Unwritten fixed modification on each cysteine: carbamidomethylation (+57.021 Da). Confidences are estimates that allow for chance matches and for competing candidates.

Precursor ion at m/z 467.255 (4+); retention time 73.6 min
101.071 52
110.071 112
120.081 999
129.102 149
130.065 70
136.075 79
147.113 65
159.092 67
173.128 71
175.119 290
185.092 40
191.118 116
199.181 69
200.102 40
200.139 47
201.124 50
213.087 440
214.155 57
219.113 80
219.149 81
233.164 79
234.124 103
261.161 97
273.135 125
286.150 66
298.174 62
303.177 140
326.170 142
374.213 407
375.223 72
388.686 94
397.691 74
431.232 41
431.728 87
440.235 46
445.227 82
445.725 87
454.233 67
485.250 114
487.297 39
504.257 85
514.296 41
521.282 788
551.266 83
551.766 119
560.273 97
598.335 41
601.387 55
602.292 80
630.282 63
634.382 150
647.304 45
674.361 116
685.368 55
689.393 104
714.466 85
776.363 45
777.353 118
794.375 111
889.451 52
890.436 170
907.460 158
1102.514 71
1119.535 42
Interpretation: QIMHHFIPDLLFAQR - confident
Elemental formula: C87H132N24O20S
Monoisotopic mass: 1864.9770 Da
Bond coverage: 8 of 14
Species: Homo sapiens
Order taken from the database: Q1-H5, P8-D9
Matched peaks: {"immonium F": 120.081, "y4": 521.282, "internal PD": 213.087, "y3": 374.213, "y1": 175.119, "b7-NH3": 890.436, "b7": 907.460, "internal IPD": 326.170, "y2": 303.177, "b6-NH3": 777.353, "internal FA-CO": 191.118, "immonium H": 110.071, "b6": 794.375, "b9^2": 560.273, "internal FI": 261.161, "b6-H2O^2": 388.686, "b7-NH3^2": 445.725, "y4-NH3": 504.257, "b9-H2O^2": 551.266, "b7-H2O^2": 445.227, "internal FA": 219.113, "internal FI-CO": 233.164, "b6^2": 397.691, "b9-NH3": 1102.514, "b7^2": 454.233, "y2-NH3": 286.150, "b5-NH3": 630.282, "a2": 214.155, "b7-H2O": 889.451, "a1": 101.071, "b6-H2O": 776.363, "b5": 647.304, "b9": 1119.535, "internal PD-CO": 185.092, "internal AQ": 200.102}

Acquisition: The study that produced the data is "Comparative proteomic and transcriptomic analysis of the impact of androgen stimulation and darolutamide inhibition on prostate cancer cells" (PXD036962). Sample: Homo sapiens. Experimental condition: strain: VCaP; material: prostate cancer cell line. Enzymatic digestion was performed using trypsin. The instrument in this experiment was Q Exactive Plus; ions were fragmented by HCD.